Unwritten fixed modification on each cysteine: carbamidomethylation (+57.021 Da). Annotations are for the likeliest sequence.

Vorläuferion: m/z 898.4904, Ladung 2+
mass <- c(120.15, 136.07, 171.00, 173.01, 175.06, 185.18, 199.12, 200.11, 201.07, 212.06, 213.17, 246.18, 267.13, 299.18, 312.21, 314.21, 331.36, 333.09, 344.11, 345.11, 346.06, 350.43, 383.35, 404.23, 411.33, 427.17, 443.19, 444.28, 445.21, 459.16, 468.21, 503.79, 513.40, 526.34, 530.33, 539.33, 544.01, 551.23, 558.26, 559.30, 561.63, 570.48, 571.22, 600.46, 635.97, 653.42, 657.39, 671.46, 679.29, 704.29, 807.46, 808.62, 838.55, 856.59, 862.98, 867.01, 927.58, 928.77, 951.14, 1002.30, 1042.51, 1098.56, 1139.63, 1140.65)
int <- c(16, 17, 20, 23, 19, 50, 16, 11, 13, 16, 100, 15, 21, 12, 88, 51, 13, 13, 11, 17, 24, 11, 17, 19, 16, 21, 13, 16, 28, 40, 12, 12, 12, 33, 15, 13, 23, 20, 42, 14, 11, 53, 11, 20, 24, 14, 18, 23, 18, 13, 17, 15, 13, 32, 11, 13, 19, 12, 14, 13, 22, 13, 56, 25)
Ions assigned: y1+ +R = 175.06, y2+ +A = 246.18, y3+ +V = 345.11, y4+ +V = 444.28, y6+ +GV = 600.46, y7+ +A = 671.46, y9+ +GQ = 856.59, y10+ +A = 927.58, y11+ +D = 1042.51, y12+ +P = 1139.63, y12++ = 570.48, y13++ +M = 635.97, b2+ +VI = 213.17, b3+ +V = 312.21, b4+ +V = 411.33, b5+ +D = 526.34, b6+ +M = 657.39, y7-H2O+ = 653.42, a2+ = 185.18, a4+ = 383.35, y10+ M+1 = 928.77, y12+ M+1 = 1140.65
Shortlist:
  VIVVDMPDAGQAGVVVAR [99%]
Modified residues: none; Formula: C78H134N22O24S; Calculated monoisotopic mass: 1794.9662 Da; Error: +0.0 ppm; Bonds covered: 14 of 17; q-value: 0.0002; Stretches of unproven order: V1-I2, G10-Q11, G13-V14

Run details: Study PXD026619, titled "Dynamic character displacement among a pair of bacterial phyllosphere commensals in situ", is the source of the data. Organisms in this study: Rhizobium sp. Leaf68 and Sphingomonas sp. Leaf257. Enzymatic digestion was performed using trypsin. Acquisition: HCD on Orbitrap Fusion. Fragment masses are of low resolution, good to about 0.5 m/z.